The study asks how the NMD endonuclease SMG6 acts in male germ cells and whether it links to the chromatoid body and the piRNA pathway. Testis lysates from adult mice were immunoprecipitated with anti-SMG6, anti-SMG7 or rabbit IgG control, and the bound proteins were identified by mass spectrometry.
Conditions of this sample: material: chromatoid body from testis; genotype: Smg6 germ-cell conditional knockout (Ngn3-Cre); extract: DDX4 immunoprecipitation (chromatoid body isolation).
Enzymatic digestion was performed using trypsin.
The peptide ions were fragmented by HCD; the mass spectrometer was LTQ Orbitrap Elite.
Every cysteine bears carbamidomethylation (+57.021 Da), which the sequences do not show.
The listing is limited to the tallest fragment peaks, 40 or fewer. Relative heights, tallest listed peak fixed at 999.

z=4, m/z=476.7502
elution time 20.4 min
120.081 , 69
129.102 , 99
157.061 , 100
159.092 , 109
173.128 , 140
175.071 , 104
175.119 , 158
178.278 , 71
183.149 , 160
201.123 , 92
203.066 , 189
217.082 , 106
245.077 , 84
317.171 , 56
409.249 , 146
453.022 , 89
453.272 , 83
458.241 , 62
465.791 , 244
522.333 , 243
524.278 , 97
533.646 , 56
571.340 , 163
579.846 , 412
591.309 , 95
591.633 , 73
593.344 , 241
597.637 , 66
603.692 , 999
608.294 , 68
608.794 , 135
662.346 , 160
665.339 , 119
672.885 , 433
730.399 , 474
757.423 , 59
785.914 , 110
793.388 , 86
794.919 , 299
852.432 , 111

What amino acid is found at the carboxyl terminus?
R, that is, arginine.

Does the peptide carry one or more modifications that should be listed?
No modifications to list.

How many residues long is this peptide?
The peptide has 15 residues.

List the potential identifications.
ISDEDWDIIHRVHLR
Confidence in the match: secure, 99%

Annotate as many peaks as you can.
730.399 (y11 2+); 672.885 (y10 2+); 579.846 (y9 2+); 794.919 (y12 2+); 465.791 (y7 2+); 522.333 (y8 2+); 203.066 (internal SD); 175.119 (y1); 409.249 (y6 2+); 173.128 (a2); 852.432 (y13 2+); 785.914 (y12-H2O 2+); 159.092 (immonium W); 217.082 (internal DE-CO); 175.071 (internal SD-CO); 201.123 (b2); 245.077 (internal DE); 597.637 (y14 3+)